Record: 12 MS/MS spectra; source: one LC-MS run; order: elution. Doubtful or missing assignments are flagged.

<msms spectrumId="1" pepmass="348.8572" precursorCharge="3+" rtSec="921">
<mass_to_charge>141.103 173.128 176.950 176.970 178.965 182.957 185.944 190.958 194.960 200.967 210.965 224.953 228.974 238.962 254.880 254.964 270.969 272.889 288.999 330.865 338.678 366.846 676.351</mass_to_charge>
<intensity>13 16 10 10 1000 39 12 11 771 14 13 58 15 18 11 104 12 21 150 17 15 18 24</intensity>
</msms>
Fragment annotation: no assignments
Putative IDs: not identified
Measured neutral mass: 1043.550 Da

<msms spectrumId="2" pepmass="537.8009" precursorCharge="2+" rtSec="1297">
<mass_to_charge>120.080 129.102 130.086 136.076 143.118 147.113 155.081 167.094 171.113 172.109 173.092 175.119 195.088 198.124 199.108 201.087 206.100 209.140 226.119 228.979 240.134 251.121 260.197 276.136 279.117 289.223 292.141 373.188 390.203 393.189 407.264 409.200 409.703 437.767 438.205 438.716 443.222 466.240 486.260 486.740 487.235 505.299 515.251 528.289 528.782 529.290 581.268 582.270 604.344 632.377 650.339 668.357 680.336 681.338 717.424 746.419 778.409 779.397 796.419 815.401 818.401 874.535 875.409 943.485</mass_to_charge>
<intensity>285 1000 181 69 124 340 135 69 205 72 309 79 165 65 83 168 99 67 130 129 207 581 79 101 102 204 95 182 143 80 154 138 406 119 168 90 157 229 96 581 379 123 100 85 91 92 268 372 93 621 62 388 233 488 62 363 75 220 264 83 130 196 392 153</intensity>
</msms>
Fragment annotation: 147.113 = y1; 260.197 = y2; 407.264 = y3; 632.377 = y5; 746.419 = y6; 201.087 = b2; 443.222 = b4; 815.401 = b7; 129.102 = y1-H2O; 130.086 = y1-NH3; 173.092 = a2; 529.290 = precursor-NH3++; 373.188 = int(PQF); 120.080 = immonium F
Putative IDs:
1. AEKNPQFIK - weak, 50%
2. AEKNPQFLK - weak, 50%
Measured neutral mass: 1073.587 Da

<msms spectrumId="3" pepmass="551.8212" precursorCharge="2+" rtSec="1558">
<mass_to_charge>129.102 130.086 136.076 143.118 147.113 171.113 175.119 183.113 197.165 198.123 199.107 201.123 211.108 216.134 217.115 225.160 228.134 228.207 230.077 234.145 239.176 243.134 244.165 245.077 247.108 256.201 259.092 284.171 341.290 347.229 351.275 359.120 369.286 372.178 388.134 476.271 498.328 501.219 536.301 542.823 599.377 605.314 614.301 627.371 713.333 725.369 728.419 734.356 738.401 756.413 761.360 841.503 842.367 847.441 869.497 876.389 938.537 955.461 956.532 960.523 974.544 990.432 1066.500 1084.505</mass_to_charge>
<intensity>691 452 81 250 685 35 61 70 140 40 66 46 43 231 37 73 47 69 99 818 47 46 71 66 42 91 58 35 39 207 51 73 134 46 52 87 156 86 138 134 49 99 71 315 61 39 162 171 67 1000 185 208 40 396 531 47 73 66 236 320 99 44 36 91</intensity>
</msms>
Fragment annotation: 147.113 = y1; 234.145 = y2; 347.229 = y3; 476.271 = y4; 605.314 = y5; 734.356 = y6; 847.441 = y7; 960.523 = y8; 256.201 = b2; 369.286 = b3; 498.328 = b4; 627.371 = b5; 756.413 = b6; 869.497 = b7; 956.532 = b8; 129.102 = y1-H2O; 130.086 = y1-NH3; 216.134 = y2-H2O; 217.115 = y2-NH3; 239.176 = b2-NH3; 351.275 = b3-H2O; 738.401 = b6-H2O; 228.207 = a2; 341.290 = a3; 599.377 = a5; 728.419 = a6; 841.503 = a7; 183.113 = int(LS-H2O); 201.123 = int(LS); 243.134 = int(IE); 259.092 = int(EE); 372.178 = int(IEE); 388.134 = int(EEE); 501.219 = int(IEEE)
Putative IDs:
1. K[Methyl]LIEEELSK - strong, 90%
Mass error: -0.3 ppm | Cleavages seen: 8 of 8 | Measured neutral mass: 1101.628 Da | Order taken from the database: none

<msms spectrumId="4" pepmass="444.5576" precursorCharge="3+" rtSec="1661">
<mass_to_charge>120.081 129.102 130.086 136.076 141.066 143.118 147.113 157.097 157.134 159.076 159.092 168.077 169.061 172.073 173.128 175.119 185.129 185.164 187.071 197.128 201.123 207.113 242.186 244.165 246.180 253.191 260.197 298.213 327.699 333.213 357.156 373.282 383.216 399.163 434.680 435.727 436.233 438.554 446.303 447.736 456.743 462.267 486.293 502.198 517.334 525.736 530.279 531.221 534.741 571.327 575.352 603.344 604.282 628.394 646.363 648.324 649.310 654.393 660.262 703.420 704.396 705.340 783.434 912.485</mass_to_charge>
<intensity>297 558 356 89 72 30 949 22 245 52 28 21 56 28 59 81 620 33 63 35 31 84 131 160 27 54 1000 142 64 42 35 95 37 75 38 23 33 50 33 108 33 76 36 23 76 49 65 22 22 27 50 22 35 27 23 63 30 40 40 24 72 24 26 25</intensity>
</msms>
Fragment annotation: 147.113 = y1; 246.180 = y2; 333.213 = y3; 446.303 = y4; 517.334 = y5; 654.393 = y6; 327.699 = y6++; 783.434 = y7; 912.485 = y8; 456.743 = y8++; 530.279 = y9++; 129.102 = y1-H2O; 130.086 = y1-NH3; 383.216 = y7-H2O++; 447.736 = y8-H2O++; 168.077 = b2-H2O; 169.061 = b2-NH3; 531.221 = b5-H2O; 660.262 = b6-H2O; 399.163 = b7-H2O++; 434.680 = b8-H2O++; 534.741 = b10-H2O++; 438.554 = precursor-H2O+++; 120.081 = immonium F
Putative IDs:
1. QGSFEEHALSVK - very strong, 99%
Mass error: -0.6 ppm | Cleavages seen: 9 of 11 | Measured neutral mass: 1330.651 Da | Cleavage: one end was not made by the enzyme | Order taken from the database: Q1-S3

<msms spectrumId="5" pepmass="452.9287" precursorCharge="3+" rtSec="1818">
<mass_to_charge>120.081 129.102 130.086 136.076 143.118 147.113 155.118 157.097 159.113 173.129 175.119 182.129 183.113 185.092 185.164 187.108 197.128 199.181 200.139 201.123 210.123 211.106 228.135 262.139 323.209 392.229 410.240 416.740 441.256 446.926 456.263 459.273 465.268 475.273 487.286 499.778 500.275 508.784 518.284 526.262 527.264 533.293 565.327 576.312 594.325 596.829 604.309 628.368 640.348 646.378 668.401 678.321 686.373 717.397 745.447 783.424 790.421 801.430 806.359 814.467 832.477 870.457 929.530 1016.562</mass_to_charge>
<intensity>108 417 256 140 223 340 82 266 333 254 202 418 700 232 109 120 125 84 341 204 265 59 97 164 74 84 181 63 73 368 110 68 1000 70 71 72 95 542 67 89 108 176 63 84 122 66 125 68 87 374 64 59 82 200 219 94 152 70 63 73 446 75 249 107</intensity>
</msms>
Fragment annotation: 147.113 = y1; 262.139 = y2; 533.293 = y4; 646.378 = y5; 745.447 = y6; 832.477 = y7; 416.740 = y7++; 929.530 = y8; 465.268 = y8++; 1016.562 = y9; 508.784 = y9++; 565.327 = y10++; 228.135 = b2; 129.102 = y1-H2O; 130.086 = y1-NH3; 628.368 = y5-H2O; 814.467 = y7-H2O; 456.263 = y8-H2O++; 499.778 = y9-H2O++; 500.275 = y9-NH3++; 210.123 = b2-H2O; 211.106 = b2-NH3; 323.209 = b3-H2O; 410.240 = b4-H2O; 594.325 = b6-H2O; 596.829 = b11-H2O++; 200.139 = a2; 446.926 = precursor-H2O+++; 157.097 = int(SP-CO); 159.113 = int(SV-CO); 173.129 = int(IS-CO); 183.113 = int(IS-H2O); 185.092 = int(SP); 187.108 = int(SV); 201.123 = int(IS); 668.401 = int(PSVLK[Methyl]E)
Putative IDs:
1. QVISPSVLK[Methyl]EDK - moderate, 65%
2. QVISPSVLKE[Methyl]DK - very weak, 20%
Measured neutral mass: 1355.764 Da

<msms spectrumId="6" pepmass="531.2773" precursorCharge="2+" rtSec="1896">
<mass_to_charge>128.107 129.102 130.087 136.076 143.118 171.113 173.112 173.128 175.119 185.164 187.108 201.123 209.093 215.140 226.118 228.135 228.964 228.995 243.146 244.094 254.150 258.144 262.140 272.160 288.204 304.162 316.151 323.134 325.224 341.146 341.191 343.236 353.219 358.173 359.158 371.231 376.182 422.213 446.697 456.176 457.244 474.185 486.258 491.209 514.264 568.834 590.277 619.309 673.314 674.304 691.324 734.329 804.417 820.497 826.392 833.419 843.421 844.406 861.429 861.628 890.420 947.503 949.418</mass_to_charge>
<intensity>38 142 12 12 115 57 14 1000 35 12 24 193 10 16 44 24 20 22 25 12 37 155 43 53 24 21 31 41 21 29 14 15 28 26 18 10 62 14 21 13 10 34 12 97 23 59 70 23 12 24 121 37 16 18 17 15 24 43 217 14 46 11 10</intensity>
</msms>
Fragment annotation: 262.140 = y2; 376.182 = y3; 491.209 = y4; 590.277 = y5; 691.324 = y6; 861.429 = y8; 201.123 = b2; 258.144 = b3; 371.231 = b4; 358.173 = y3-H2O; 359.158 = y3-NH3; 474.185 = y4-NH3; 673.314 = y6-H2O; 674.304 = y6-NH3; 843.421 = y8-H2O; 844.406 = y8-NH3; 422.213 = y8-H2O++; 353.219 = b4-H2O; 173.128 = a2; 343.236 = a4; 143.118 = int(IG-CO); 171.113 = int(IG); 215.140 = int(LT); 243.146 = int(NK); 254.150 = int(GLT-H2O); 272.160 = int(GLT); 316.151 = int(TVD)
Putative IDs:
1. SIGLTVDNKD - very strong, 99%
Mass error: -0.0 ppm | Cleavages seen: 7 of 9 | Measured neutral mass: 1060.540 Da | Cleavage: one end was not made by the enzyme | Order taken from the database: S1-I2, K9-D10

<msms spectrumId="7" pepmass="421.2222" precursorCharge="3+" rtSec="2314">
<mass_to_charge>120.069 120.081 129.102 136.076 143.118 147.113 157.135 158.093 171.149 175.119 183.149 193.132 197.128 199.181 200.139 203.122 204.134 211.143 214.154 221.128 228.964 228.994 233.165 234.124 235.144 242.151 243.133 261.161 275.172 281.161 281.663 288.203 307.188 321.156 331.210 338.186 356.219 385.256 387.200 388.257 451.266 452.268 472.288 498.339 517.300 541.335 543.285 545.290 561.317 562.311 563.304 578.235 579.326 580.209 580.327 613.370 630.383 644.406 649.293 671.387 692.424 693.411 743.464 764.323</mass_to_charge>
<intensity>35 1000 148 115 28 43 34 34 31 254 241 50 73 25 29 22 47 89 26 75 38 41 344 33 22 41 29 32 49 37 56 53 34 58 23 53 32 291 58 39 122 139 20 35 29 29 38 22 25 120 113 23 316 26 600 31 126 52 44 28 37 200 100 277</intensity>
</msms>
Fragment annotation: 175.119 = y1; 288.203 = y2; 385.256 = y3; 193.132 = y3++; 498.339 = y4; 613.370 = y5; 307.188 = y5++; 387.200 = b3; 649.293 = b5; 764.323 = b6; 158.093 = y1-NH3; 120.081 = immonium F
Putative IDs:
1. RTD[Methyl]FDDIPIR - weak, 60%
2. R[Methyl]TDFDDIPIR - very weak, 25%
Measured neutral mass: 1260.645 Da

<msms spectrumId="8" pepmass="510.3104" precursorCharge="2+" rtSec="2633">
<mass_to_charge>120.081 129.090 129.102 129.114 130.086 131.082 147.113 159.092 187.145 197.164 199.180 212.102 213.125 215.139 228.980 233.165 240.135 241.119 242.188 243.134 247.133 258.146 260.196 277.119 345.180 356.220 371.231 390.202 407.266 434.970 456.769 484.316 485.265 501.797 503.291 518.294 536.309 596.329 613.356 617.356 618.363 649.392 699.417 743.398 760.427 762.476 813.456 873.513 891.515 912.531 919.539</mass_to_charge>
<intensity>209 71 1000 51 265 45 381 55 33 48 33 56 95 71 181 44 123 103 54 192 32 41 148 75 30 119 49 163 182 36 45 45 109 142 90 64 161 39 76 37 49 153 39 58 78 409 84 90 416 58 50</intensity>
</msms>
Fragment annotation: 147.113 = y1; 260.196 = y2; 649.392 = y5; 762.476 = y6; 891.515 = y7; 258.146 = b2; 371.231 = b3; 518.294 = b4; 760.427 = b6; 873.513 = b7; 129.102 = y1-H2O; 130.086 = y1-NH3; 242.188 = y2-H2O; 484.316 = y4-H2O; 240.135 = b2-H2O; 241.119 = b2-NH3; 743.398 = b6-NH3; 501.797 = precursor-NH3++; 215.139 = int(EL-CO); 243.134 = int(EL); 356.220 = int(LEL); 390.202 = int(ELF); 503.291 = int(ELFL); 120.081 = immonium F
Putative IDs:
1. KELFLELK - very strong, 99%
Mass error: -0.0 ppm | Cleavages seen: 6 of 7 | Measured neutral mass: 1018.606 Da | Cleavage: one end was not made by the enzyme | Order taken from the database: L5-E6

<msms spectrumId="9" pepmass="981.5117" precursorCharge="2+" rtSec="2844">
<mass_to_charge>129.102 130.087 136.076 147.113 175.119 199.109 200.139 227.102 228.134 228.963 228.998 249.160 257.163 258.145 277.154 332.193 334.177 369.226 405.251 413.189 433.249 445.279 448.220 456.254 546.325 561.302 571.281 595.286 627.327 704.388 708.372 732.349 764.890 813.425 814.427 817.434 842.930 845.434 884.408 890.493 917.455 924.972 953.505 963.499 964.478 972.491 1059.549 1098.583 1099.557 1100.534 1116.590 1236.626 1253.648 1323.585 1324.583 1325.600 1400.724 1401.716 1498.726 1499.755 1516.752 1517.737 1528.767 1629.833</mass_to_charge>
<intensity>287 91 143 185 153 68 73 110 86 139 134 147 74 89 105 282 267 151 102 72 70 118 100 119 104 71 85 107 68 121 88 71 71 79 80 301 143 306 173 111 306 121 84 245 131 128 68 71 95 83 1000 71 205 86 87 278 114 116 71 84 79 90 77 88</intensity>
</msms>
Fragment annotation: 147.113 = y1; 332.193 = y3; 445.279 = y4; 546.325 = y5; 704.388 = y7; 890.493 = y9; 1116.590 = y11; 1253.648 = y12; 627.327 = y12++; 1400.724 = y13; 1528.767 = y14; 764.890 = y14++; 814.427 = y15++; 842.930 = y16++; 277.154 = b2; 334.177 = b3; 433.249 = b4; 561.302 = b5; 708.372 = b6; 845.434 = b7; 1516.752 = b14; 1629.833 = b15; 129.102 = y1-H2O; 130.087 = y1-NH3; 257.163 = y2-H2O; 258.145 = y2-NH3; 1098.583 = y11-H2O; 1099.557 = y11-NH3; 1236.626 = y12-NH3; 1498.726 = b14-H2O; 249.160 = a2; 405.251 = a4; 817.434 = a7; 972.491 = precursor-NH3++; 199.109 = int(PE-CO); 200.139 = int(VQ-CO); 227.102 = int(PE); 228.134 = int(VQ); 448.220 = int(YGVQ); 136.076 = immonium Y; 1401.716 = y13 isotope
Putative IDs:
1. IYGVQFHPESVGTTLGQK selected as M+1 - very strong, 99%
Cleavages seen: 12 of 17 | Measured neutral mass: 1961.009 Da (M+1 peak) | Order taken from the database: I1-Y2, P8-E9, S10-V11, G12-T13, G16-Q17

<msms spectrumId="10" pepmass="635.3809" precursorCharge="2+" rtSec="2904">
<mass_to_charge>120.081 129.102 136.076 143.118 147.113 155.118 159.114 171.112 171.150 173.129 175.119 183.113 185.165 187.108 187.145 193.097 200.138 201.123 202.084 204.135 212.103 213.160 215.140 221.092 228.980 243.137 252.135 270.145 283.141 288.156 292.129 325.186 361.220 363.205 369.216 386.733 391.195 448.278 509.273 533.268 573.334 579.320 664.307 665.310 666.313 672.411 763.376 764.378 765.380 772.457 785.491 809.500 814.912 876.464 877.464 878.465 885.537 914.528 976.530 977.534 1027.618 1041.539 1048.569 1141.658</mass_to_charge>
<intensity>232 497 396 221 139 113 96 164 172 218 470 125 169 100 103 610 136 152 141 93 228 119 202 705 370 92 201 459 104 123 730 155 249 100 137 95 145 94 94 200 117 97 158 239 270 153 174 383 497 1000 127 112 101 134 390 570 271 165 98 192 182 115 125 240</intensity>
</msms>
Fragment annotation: no assignments
Putative IDs: not identified
Measured neutral mass: 1268.747 Da

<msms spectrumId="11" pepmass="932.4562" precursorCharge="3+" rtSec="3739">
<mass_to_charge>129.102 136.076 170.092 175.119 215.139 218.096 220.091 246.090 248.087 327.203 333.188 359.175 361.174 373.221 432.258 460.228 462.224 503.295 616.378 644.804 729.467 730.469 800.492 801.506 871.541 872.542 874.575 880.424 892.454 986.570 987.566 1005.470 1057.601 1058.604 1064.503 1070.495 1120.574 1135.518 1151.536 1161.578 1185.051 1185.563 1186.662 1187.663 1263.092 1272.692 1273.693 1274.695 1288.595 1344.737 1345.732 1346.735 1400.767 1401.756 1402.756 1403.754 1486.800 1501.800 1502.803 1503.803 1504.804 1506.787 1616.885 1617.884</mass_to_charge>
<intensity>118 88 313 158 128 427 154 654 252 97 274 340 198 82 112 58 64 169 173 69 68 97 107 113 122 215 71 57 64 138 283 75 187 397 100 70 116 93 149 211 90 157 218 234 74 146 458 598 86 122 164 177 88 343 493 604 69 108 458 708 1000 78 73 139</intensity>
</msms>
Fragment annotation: 175.119 = y1; 373.221 = y3; 892.454 = y8; 1064.503 = y10; 1151.536 = y11; 1288.595 = y12; 644.804 = y12++; 1005.470 = y19++; 1135.518 = y21++; 1185.051 = y22++; 1263.092 = y24++; 327.203 = b4; 129.102 = a2; 1185.563 = y22++ isotope
Putative IDs:
1. GVLGVVMEHVEEAGVHSGDSTMSIPTR selected as M+1 - strong, 90%
Cleavages seen: 11 of 26 | Measured neutral mass: 2794.347 Da (M+1 peak) | Order taken from the database: G1-L3, M7-E8, H9-V15, G18-D19, S20-I24, P25-T26

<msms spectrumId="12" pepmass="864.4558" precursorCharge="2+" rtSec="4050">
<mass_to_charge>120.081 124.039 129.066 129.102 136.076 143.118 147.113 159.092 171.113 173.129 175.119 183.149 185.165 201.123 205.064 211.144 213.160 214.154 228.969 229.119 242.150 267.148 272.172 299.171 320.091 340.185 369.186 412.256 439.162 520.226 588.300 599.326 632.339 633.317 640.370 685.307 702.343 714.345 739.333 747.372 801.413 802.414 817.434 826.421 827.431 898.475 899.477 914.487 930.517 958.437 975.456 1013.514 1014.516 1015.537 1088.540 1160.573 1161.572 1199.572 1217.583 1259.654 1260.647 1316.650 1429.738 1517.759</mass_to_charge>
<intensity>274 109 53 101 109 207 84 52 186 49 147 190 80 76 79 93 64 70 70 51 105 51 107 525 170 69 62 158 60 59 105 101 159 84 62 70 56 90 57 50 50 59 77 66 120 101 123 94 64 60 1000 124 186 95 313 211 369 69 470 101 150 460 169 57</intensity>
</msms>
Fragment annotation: 147.113 = y1; 520.226 = y4; 633.317 = y5; 817.434 = y7; 930.517 = y8; 1259.654 = y11; 1517.759 = y13; 211.144 = b2; 340.185 = b3; 685.307 = b6; 129.102 = y1-H2O; 183.149 = a2; 1260.647 = y11 isotope
Putative IDs:
1. PLEESEIIAIIDEEK - moderate, 80%
Measured neutral mass: 1726.897 Da

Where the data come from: Sample details: organism: Metallosphaera javensis; material: whole cells; treatment: none (host monoculture). The proteins had been digested by trypsin. How were the spectra acquired? On Orbitrap Exploris 480, using HCD.